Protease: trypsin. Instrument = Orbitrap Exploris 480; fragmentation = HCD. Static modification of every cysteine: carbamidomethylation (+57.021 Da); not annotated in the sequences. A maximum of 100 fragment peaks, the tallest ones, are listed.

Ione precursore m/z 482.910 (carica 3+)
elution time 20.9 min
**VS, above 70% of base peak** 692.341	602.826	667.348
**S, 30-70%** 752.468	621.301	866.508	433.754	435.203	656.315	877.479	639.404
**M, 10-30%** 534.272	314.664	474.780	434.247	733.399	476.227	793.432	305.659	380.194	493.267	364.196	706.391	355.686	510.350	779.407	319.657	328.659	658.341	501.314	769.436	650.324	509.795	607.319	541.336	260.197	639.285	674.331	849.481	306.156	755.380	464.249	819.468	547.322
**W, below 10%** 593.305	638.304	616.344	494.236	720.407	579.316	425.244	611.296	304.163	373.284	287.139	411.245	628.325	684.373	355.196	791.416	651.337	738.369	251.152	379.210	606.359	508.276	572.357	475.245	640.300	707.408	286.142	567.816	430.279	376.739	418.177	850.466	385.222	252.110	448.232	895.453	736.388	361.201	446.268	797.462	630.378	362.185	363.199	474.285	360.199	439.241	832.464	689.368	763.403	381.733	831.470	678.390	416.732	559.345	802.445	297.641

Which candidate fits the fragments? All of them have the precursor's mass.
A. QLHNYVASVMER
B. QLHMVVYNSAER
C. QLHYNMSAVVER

QLHNYVASVMER, choice A. Compare the matched b and y ions: 10 for A, 2 for B and 5 for C.

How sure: secure
Peak assignments: {"y2-NH3": 287.139, "y2": 304.163, "b5-H2O++": 319.657, "b5++": 328.659, "b3-H2O": 361.201, "b3-NH3": 362.185, "b3": 379.210, "y3-NH3": 418.177, "y3": 435.203, "b8-H2O++": 448.232, "b4-H2O": 475.245, "b4-NH3": 476.227, "y4": 534.272, "y5": 621.301, "a5": 628.325, "b5-H2O": 638.304, "b5-NH3": 639.285, "b5": 656.315, "y6-H2O": 674.331, "y6": 692.341, "b6-NH3": 738.369, "b6": 755.380, "y7": 791.416, "b8-H2O": 895.453}
Another precursor seems to contribute: IEADRVIWTTSR, charge 3, m/z 482.93; its peaks: y3 363.199, y4 464.249, y5 650.324, b6 684.373